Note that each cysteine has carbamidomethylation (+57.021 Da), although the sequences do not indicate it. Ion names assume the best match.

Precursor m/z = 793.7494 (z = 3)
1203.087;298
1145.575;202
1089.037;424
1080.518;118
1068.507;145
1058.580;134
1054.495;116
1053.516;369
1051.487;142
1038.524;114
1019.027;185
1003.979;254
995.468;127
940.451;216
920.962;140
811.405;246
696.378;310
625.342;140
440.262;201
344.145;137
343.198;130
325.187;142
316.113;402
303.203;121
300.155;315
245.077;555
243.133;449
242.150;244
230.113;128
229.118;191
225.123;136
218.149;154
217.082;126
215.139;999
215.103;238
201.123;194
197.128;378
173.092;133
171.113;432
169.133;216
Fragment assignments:
218.15  y2
1058.58  y10
920.96  y17++
1019.03  y19++
171.11  b2
242.15  b3
343.20  b4
201.12  y2-NH3
325.19  b4-H2O
Leading candidate: LGATPVGDTPQHFAQQIATEVAK [fairly confident]
Precursor mass error: +1.4 ppm | Explained intensity: 18% | Bond coverage: 6 of 22 | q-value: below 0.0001 | Source protein: Extra-cytoplasmic Solute Receptor (bug, Q1LPQ8) | Position in protein: 293-315
Probable second peptide in the scan: ELVDEALDLAVQERPELADQEDAGQHGVK, 4+, precursor 794.39. Ions: b2 243.13, y3 303.20, y4 440.26, y6 625.34, y7 696.38, y8 811.41, y9 940.45, y10 1068.51

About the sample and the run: Origin (species): Cupriavidus metallidurans CH34. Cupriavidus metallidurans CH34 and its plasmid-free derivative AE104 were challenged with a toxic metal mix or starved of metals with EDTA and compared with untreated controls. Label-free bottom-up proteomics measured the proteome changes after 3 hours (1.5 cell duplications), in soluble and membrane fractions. Experimental condition: medium: Tris-buffered mineral salt medium with sodium gluconate. Protein digestion was performed with trypsin. Acquired on Orbitrap Exploris 480 with HCD.